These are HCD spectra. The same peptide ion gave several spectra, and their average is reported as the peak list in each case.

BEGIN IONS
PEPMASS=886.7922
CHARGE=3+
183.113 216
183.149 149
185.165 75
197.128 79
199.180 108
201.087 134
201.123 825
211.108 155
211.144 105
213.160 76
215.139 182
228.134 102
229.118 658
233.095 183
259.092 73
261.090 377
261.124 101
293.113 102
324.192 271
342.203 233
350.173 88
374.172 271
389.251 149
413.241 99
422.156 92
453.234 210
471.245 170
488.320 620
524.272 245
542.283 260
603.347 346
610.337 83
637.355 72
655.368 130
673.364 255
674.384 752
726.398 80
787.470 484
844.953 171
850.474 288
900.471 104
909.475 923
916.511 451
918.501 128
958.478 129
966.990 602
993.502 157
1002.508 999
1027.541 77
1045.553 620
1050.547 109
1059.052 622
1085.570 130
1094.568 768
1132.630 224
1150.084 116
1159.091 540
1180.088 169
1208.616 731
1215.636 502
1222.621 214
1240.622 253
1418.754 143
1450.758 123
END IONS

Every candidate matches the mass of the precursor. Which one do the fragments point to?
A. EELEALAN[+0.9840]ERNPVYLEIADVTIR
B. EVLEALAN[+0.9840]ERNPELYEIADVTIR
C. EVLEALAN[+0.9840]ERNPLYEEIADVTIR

Answer C: EVLEALAN[+0.9840]ERNPLYEEIADVTIR.

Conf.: very high
Peak annotations:
1002.508	y17++
909.475	y15++
201.123	a2
1094.568	y19++
674.384	y6
1208.616	y10
229.118	b2
1059.052	y18++
488.320	y4
1045.553	y9
966.990	y16++
1159.091	y20++
1215.636	y21++
787.470	y7
916.511	y8
603.347	y5
324.192	b3-H2O
542.283	b5
1240.622	b11
524.272	b5-H2O
342.203	b3
453.234	b4-H2O
215.139	internal TI
844.953	y14++
471.245	b4
993.502	y17-H2O++
211.108	b2-H2O
183.149	internal PL-CO
389.251	y3
1418.754	y12
201.087	internal EA
1085.570	y19-H2O++
655.368	b6
958.478	y16-NH3++
1450.758	b13
1150.084	y20-H2O++
211.144	internal PL
900.471	y15-H2O++
293.113	internal YE
413.241	internal VLEA
422.156	internal YEE
726.398	b7
197.128	internal TI-H2O
1027.541	y9-H2O
213.160	internal VL
185.165	internal VL-CO
259.092	internal EE
637.355	b6-H2O